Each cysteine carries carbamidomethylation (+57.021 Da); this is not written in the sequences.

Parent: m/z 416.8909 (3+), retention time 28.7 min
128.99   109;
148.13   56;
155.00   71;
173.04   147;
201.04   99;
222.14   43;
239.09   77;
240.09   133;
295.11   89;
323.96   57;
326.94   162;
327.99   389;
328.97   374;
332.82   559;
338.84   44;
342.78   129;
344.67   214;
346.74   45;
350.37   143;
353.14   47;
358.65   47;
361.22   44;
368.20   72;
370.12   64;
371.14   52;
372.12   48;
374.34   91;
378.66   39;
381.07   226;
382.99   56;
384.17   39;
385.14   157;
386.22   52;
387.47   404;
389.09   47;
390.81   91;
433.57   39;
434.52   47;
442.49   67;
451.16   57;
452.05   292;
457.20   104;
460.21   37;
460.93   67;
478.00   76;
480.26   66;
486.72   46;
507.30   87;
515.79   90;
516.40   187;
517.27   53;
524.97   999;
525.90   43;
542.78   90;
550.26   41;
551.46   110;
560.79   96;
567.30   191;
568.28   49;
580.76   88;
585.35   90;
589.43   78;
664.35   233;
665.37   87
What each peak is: y_1 at 148.13; a_2 at 173.04; b_2 at 201.04; y_2 at 295.11; y_6^2 at 332.82; y_9^3 at 350.37; b_7^2 at 385.14; b_4 at 457.20; y_8^2 at 460.93; y_4 at 480.26; y_9^2 at 524.97; b_10^2 at 551.46; y_5 at 567.30; b_5 at 585.35; y_10^2 at 589.43; y_6 at 664.35; y_6 13C at 665.37
Peptide call: AEKQKPSGKFE
Match confidence: 0.99
Mods: none | Elemental formula: C55H89N15O18 | Theoretical neutral mass: 1247.6510 Da | Intensity explained: 41% | Organism: Schizosaccharomyces pombe | Neutral mass: 1247.651 Da

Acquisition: The sample was prepared from Schizosaccharomyces pombe OY26. Recorded for this sample: strain: oy26; material: whole cell lysate; extract: in-gel digest with GluC. Protease: Glu-C. The mass spectrometer used was LTQ Orbitrap Elite, with CID as the fragmentation method. The fragment scans are low resolution (about ±0.5 m/z).